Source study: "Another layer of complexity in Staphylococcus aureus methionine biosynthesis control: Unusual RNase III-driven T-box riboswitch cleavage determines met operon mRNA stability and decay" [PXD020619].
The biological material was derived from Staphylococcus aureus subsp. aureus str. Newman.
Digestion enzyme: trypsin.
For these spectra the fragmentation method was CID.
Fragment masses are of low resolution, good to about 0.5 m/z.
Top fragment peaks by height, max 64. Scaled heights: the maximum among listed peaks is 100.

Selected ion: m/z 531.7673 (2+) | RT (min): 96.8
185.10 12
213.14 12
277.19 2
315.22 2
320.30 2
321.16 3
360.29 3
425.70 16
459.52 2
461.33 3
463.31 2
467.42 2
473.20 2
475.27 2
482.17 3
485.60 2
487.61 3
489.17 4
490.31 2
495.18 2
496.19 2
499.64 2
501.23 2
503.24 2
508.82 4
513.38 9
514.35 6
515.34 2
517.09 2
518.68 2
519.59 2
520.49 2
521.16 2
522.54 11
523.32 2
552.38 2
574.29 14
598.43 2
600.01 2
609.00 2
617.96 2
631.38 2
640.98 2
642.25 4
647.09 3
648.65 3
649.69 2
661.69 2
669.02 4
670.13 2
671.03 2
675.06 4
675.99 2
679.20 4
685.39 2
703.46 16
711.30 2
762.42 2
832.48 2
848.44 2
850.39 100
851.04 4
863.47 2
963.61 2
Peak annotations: 574.29 (y5+), 703.46 (y6+ +E), 850.39 (y7+ +F), 425.70 (y7++), 213.14 (b2+ +VI), 360.29 (b3+ +F), 489.17 (b4+ +E), 185.10 (a2+), 461.33 (a4+), 522.54 (parent-H2O++), 490.31 (b4+ 13C)
Match: VIFEN(deam)GHFV
Confidence: 0.95
Molecular formula: C51H71N11O14
Bond coverage: 3 of 8
Taxon: Staphylococcus aureus
Residues whose order the peaks leave open: V1-I2, N5-V9